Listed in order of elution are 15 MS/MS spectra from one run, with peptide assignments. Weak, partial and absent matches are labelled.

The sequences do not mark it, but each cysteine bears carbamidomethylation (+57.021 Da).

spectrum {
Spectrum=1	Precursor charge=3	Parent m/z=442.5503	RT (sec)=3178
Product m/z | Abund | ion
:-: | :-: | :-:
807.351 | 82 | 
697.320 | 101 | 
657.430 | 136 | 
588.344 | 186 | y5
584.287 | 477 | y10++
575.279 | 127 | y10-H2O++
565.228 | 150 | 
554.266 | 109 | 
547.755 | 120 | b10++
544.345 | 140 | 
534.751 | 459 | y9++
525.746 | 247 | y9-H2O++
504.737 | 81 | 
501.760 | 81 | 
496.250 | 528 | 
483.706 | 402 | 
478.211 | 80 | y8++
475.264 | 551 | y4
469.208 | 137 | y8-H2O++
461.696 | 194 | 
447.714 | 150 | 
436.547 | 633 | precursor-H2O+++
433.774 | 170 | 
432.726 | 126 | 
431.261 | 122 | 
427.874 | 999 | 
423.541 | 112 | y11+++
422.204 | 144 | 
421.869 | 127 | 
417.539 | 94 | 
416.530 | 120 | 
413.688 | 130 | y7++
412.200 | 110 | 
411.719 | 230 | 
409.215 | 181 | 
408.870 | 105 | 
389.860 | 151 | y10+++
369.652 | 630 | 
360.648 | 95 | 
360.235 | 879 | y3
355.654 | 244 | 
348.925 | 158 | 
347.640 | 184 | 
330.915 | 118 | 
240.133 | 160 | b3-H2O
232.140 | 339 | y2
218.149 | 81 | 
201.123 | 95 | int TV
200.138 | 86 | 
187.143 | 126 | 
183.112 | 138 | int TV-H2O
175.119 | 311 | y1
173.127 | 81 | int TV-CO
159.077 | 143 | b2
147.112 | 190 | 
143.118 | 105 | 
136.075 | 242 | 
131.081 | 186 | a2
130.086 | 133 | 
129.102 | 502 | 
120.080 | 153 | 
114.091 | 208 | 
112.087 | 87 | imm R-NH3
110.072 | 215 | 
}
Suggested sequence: GTVIEAELDKGR and a calcium ion in place of two protons (+37.947 Da), position not fixed by the fragments - high
Measured neutral mass: 1324.629 Da

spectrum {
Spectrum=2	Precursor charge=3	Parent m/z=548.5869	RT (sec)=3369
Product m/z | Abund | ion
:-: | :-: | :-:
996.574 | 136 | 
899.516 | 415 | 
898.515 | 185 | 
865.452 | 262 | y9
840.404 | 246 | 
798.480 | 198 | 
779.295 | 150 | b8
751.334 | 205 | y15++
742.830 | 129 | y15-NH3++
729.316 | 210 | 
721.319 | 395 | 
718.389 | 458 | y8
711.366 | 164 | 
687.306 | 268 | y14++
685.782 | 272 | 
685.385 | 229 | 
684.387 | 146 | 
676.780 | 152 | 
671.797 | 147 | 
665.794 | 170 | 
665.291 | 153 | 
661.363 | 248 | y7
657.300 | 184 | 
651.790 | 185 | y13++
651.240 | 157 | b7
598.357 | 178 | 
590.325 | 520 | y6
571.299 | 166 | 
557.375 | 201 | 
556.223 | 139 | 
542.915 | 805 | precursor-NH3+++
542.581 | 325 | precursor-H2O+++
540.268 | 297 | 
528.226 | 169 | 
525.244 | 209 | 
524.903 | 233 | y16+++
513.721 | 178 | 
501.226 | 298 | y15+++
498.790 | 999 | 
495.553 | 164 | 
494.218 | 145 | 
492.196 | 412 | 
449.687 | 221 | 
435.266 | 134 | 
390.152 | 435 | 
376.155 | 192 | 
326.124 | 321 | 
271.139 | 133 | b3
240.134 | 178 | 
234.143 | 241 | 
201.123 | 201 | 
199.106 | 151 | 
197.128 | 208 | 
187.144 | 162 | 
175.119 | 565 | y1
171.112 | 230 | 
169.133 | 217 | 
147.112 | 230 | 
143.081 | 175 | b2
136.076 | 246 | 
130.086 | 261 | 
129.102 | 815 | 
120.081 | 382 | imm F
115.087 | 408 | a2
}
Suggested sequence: AAQAAAEQFGAGTASVR + a calcium ion in place of two protons (+37.947 Da) (site open) - high
Measured neutral mass: 1642.739 Da

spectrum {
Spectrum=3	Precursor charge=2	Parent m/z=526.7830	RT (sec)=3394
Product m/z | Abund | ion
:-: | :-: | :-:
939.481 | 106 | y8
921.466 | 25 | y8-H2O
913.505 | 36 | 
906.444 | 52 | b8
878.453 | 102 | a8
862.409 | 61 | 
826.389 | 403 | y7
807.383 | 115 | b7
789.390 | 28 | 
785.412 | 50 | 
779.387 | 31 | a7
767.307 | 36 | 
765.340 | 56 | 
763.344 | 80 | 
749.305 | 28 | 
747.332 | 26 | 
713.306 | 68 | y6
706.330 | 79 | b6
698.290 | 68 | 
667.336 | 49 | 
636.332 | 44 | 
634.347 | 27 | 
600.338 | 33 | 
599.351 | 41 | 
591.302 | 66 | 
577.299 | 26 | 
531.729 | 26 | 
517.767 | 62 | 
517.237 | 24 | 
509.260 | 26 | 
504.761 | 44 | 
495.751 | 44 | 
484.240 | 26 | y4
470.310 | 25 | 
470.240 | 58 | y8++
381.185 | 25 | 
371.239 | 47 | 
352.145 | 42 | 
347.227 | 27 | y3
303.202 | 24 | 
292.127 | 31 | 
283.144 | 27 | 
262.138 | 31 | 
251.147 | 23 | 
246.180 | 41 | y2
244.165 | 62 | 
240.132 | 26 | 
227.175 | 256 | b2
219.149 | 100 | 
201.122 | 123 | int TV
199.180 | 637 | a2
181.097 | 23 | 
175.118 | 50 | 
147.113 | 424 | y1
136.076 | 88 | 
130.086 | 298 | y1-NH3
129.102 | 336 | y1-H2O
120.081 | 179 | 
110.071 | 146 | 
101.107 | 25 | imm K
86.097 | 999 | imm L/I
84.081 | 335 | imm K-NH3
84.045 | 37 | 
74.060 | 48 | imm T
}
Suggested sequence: IILNDDTVK with a sodium ion in place of a proton (+21.982 Da) (unlocalised) - high
Measured neutral mass: 1051.551 Da

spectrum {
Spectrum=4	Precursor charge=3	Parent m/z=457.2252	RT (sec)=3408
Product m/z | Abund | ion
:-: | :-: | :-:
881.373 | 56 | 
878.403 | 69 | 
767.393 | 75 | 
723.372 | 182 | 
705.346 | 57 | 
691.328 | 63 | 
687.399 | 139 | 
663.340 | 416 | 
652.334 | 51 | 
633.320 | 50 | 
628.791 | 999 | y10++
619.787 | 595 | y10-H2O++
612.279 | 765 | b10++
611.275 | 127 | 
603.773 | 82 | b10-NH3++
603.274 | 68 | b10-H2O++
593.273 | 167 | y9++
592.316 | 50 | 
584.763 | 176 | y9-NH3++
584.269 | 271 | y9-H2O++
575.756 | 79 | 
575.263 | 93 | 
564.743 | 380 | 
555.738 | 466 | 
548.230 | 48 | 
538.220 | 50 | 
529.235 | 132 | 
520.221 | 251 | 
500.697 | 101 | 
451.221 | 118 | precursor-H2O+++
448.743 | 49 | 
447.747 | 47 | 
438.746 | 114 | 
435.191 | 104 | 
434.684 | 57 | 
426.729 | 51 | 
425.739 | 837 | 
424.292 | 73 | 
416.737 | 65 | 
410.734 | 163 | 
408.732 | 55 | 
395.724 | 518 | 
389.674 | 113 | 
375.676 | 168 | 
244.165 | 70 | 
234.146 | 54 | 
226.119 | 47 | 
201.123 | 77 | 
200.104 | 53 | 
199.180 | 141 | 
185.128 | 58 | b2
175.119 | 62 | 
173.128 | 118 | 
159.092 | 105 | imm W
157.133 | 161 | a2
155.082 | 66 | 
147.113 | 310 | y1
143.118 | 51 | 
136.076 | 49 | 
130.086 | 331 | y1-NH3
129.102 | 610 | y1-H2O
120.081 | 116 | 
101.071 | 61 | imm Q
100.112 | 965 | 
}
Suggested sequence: IAQAVQEMWKK + a calcium ion in place of two protons (+37.947 Da) (site open) - high
Measured neutral mass: 1368.654 Da

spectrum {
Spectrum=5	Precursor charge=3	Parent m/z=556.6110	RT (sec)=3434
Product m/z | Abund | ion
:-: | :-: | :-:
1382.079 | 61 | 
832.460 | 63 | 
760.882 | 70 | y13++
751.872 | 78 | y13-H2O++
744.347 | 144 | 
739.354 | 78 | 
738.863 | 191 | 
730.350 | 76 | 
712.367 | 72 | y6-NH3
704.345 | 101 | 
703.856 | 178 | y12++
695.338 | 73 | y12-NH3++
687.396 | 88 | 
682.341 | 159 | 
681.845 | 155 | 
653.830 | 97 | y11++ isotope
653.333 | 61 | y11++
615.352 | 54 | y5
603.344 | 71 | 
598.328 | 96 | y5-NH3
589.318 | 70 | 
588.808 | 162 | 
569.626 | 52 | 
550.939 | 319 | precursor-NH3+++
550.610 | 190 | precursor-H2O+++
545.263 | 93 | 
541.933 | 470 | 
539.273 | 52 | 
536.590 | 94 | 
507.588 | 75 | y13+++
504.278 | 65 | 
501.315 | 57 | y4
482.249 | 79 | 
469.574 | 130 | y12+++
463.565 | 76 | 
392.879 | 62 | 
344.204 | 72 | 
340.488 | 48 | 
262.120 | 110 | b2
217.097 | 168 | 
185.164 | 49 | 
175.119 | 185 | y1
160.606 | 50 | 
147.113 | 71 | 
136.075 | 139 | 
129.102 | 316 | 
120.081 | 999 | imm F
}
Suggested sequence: FNTEAKPLNNVNIR and a calcium ion in place of two protons (+37.947 Da), position not fixed by the fragments - low
Measured neutral mass: 1666.811 Da

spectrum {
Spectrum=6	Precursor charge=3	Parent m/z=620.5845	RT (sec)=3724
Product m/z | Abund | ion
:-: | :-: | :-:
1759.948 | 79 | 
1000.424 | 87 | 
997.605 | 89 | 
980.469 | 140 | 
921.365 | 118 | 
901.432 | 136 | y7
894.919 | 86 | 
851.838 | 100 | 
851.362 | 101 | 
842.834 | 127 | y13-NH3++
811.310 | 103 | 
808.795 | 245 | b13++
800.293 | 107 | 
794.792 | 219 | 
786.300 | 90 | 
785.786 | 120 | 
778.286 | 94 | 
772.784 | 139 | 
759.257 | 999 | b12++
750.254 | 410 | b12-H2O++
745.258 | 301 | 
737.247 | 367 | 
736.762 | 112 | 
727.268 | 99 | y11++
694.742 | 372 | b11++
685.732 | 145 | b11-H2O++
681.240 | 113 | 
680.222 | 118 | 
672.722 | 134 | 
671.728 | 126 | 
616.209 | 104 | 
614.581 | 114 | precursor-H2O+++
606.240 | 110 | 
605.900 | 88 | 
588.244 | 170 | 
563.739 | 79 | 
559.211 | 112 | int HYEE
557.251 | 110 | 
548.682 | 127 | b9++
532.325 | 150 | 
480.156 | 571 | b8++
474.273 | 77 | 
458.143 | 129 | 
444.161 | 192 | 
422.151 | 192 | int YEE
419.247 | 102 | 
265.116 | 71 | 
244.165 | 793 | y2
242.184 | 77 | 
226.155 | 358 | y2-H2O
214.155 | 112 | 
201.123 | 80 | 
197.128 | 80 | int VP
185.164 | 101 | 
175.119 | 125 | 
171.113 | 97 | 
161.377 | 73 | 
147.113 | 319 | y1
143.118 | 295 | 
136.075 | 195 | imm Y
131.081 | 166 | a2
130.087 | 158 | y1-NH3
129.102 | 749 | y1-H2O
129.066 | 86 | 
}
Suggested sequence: GTFTMHMDHYEEVPK with a calcium ion in place of two protons (+37.947 Da) (unlocalised) - high
Measured neutral mass: 1858.732 Da

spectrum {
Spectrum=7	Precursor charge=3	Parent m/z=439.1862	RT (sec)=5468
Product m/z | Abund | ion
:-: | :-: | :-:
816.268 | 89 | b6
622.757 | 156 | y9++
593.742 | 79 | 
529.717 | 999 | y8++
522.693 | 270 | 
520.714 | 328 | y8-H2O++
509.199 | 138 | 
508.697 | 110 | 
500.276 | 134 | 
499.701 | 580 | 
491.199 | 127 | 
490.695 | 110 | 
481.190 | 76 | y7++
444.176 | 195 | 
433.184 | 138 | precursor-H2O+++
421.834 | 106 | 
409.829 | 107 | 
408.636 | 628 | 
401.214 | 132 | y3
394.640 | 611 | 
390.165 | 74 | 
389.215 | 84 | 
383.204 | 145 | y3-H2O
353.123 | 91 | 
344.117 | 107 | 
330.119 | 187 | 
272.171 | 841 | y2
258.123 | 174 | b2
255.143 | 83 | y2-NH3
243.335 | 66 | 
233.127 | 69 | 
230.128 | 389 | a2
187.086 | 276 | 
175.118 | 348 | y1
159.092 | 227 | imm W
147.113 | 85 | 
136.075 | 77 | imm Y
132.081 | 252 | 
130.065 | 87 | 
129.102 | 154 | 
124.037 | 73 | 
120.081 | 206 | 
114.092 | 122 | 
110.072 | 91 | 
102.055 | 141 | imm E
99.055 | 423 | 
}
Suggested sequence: AWPYMEVEPR and a calcium ion in place of two protons (+37.947 Da), position not fixed by the fragments - high
Measured neutral mass: 1314.537 Da

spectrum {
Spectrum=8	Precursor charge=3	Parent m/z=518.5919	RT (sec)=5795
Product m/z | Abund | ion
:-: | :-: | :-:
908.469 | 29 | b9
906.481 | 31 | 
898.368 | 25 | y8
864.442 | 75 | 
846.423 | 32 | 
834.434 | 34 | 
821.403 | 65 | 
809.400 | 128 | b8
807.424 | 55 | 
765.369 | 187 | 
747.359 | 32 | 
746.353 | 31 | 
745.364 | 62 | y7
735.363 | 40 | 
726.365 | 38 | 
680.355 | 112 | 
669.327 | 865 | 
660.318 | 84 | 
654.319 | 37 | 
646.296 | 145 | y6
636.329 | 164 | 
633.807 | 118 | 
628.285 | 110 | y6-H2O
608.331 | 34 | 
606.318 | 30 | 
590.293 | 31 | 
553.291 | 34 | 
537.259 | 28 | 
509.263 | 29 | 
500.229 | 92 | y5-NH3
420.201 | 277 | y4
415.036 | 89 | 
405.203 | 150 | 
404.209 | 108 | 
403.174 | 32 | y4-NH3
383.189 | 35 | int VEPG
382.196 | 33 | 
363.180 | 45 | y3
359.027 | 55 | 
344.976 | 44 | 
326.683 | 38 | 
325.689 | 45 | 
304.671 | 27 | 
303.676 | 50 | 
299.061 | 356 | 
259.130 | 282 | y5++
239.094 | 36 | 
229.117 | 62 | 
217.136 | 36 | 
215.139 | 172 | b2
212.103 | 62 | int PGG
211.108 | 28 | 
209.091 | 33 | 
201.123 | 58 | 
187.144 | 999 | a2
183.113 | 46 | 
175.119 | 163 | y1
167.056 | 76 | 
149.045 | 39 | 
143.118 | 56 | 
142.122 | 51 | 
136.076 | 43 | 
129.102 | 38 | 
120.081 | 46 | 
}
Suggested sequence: TIASALVEVEPGGMR with an aluminium ion in place of three protons (+23.958 Da); the site is not settled - high
Measured neutral mass: 1552.754 Da

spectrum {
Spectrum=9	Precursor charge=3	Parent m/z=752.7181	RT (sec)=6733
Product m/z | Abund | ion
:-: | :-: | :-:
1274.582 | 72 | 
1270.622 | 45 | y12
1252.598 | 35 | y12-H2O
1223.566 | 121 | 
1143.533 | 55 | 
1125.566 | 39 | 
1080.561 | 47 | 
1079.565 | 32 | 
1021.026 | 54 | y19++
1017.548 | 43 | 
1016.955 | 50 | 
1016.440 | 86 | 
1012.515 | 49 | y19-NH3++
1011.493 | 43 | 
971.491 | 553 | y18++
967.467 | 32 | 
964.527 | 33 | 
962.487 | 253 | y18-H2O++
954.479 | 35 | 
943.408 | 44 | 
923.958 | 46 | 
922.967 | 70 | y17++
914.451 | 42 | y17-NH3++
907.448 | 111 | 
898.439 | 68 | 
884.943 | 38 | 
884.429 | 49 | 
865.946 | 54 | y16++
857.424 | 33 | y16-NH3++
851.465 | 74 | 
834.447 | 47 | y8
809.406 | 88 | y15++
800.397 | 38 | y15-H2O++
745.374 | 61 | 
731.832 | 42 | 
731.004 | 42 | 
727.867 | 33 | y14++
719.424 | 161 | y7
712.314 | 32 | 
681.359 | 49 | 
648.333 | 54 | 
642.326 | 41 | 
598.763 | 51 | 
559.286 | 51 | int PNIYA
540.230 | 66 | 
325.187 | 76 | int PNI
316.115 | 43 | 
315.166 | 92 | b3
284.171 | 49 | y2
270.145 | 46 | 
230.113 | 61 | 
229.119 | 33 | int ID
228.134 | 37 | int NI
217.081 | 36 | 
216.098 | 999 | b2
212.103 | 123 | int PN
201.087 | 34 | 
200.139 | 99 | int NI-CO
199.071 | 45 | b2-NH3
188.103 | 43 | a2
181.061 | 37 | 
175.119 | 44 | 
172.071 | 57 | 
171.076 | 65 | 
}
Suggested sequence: TNVPNIYAIGDIIDGPPLAHK with a potassium ion in place of a proton (+37.956 Da) (unlocalised) - high
Measured neutral mass: 2255.132 Da

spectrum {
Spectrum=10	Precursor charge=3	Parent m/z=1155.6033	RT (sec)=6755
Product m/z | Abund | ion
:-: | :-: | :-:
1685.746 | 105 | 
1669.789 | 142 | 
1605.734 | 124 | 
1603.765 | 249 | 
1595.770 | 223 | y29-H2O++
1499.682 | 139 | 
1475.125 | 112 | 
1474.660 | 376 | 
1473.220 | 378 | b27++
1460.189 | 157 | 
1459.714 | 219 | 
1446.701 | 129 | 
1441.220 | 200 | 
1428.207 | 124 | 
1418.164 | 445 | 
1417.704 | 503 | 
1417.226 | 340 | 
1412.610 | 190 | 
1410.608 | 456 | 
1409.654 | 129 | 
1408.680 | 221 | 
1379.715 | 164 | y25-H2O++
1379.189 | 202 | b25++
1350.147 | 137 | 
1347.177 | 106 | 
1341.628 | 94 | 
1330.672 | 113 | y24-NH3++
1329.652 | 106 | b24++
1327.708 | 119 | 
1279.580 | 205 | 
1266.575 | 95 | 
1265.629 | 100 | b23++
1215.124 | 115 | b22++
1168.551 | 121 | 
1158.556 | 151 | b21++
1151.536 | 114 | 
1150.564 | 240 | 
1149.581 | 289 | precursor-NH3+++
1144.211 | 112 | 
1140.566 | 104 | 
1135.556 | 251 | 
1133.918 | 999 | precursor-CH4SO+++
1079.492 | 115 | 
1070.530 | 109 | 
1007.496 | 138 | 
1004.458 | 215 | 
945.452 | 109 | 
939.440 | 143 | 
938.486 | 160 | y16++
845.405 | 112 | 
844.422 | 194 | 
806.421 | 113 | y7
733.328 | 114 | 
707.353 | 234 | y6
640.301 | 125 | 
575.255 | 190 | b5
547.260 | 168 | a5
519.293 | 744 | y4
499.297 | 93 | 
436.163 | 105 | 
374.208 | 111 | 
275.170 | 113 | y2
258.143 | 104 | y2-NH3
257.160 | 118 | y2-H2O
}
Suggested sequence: VRGM(+15.99)DIVIVTTANSDEEARELLTQVGMPFQK with an M+1 precursor - high
Chemical formula: C148H247N41O50S2
Calculated monoisotopic mass: 3462.7487 Da
Measured neutral mass: 3463.788 Da (M+1 peak)

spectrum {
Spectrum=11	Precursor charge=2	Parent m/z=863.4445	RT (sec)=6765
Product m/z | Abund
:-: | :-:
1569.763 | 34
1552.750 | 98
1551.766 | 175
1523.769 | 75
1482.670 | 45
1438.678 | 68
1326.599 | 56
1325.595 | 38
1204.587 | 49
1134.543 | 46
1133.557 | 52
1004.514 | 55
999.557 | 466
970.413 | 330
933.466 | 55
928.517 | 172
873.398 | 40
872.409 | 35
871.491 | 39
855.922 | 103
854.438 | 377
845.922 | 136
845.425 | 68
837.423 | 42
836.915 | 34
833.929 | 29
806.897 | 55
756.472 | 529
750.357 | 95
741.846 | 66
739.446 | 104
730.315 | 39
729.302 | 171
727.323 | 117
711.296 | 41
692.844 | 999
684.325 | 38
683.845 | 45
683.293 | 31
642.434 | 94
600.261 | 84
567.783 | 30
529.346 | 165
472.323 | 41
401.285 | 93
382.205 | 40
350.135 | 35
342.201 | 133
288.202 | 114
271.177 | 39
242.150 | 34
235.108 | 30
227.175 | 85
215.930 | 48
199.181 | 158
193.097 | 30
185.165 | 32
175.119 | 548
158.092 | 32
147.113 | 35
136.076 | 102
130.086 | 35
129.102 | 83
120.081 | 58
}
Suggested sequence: no reliable match
Measured neutral mass: 1724.874 Da

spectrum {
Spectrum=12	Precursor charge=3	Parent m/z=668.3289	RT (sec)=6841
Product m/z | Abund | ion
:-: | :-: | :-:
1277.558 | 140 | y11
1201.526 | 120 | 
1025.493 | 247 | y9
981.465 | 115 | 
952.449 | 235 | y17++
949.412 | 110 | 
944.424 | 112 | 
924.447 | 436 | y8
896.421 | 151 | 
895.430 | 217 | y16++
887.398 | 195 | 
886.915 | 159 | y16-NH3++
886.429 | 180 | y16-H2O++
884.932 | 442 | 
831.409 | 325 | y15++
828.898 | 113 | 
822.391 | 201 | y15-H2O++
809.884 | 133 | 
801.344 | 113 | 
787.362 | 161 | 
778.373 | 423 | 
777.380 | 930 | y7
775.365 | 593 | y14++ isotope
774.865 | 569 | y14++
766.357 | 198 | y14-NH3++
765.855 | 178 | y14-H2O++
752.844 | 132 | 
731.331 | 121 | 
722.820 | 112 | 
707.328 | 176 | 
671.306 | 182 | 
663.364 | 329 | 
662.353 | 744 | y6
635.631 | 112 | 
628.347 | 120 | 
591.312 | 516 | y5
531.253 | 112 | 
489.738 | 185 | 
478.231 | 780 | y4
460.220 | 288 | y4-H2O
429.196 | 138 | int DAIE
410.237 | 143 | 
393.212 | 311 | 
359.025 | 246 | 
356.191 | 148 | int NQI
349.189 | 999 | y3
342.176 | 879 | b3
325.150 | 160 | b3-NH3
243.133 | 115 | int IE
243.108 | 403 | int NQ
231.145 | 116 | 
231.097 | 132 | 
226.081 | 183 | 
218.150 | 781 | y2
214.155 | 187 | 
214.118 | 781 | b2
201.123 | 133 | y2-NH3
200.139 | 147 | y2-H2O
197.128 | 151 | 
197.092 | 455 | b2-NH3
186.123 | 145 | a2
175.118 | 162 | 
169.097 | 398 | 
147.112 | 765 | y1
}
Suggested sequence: VNQIGTLTETFDAIEMAK and a sodium ion in place of a proton (+21.982 Da), position not fixed by the fragments - high
Measured neutral mass: 2001.965 Da

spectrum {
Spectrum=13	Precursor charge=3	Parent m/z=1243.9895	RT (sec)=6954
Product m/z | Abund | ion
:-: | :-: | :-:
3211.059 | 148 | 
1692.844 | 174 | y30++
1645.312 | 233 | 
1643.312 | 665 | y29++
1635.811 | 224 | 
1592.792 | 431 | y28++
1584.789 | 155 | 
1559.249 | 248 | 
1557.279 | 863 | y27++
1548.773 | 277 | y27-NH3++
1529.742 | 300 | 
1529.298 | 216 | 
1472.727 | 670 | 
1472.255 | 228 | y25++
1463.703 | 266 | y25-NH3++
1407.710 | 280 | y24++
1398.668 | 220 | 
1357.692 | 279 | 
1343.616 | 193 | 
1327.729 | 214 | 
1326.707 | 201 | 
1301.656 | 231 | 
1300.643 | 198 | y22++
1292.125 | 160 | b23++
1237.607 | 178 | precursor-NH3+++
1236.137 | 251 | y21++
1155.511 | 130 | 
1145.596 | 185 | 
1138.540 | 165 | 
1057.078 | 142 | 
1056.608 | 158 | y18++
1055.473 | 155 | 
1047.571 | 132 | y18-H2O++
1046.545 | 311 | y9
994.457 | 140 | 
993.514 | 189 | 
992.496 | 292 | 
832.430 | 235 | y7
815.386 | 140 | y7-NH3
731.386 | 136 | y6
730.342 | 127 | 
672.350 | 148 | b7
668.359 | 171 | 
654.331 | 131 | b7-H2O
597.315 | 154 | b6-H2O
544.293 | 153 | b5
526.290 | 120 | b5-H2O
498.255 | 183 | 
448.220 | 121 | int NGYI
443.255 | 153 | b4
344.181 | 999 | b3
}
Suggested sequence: TEIVTAGLETIEDEDLIERENIVVTLTHNGYIK with an M+2 precursor - high
Chemical formula: C163H267N41O58
Calculated monoisotopic mass: 3726.9204 Da
Measured neutral mass: 3728.947 Da (M+2 peak)

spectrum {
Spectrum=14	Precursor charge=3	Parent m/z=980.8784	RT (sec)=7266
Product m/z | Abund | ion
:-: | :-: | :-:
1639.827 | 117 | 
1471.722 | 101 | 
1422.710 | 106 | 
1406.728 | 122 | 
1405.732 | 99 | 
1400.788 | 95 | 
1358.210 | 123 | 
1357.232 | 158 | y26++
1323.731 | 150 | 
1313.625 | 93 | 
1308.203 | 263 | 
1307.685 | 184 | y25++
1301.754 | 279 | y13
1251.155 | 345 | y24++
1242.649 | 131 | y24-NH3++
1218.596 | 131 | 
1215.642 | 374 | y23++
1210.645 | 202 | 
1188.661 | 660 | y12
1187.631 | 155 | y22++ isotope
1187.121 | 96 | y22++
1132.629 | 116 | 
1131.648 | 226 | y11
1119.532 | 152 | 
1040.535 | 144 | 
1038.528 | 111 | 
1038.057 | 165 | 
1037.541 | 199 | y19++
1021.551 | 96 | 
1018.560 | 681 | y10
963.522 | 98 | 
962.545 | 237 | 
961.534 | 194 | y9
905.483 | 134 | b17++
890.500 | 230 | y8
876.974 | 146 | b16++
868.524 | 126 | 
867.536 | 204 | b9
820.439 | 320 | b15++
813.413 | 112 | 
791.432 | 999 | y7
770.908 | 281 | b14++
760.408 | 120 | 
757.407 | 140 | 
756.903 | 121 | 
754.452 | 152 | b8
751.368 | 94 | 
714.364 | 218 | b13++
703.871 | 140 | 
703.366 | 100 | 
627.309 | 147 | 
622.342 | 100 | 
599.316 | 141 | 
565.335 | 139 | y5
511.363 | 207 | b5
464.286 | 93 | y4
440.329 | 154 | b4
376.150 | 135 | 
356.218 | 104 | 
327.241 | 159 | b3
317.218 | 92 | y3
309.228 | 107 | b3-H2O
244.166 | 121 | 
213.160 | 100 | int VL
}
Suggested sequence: KVVLAGGELPYDYLVIGLGAVPETFGIK, carrying a sodium ion in place of a proton (+21.982 Da) at an undetermined site - high
Measured neutral mass: 2939.613 Da

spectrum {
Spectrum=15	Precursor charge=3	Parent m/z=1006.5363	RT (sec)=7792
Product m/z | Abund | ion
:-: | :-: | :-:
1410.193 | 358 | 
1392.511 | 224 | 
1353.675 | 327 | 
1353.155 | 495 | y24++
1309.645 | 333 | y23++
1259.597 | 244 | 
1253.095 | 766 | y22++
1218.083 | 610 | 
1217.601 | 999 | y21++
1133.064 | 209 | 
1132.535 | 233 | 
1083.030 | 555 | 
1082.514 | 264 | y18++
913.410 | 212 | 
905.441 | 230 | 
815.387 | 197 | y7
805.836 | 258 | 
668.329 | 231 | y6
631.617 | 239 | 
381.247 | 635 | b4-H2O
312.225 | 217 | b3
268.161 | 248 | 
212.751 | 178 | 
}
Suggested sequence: VVISIAGNVTDSFIKDVEKWFGTYEAK with an M+1 precursor - high
Chemical formula: C140H214N32O42
Calculated monoisotopic mass: 3015.5593 Da
Measured neutral mass: 3016.587 Da (M+1 peak)

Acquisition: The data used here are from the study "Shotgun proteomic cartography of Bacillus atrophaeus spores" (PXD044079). Sample: Bacillus atrophaeus ATCC 9372. Sample details: strain: ATCC 9372; material: spores; extract: SDS-PAGE single band, trypsin digest. The sample was digested using trypsin. Data acquired on Q Exactive HF.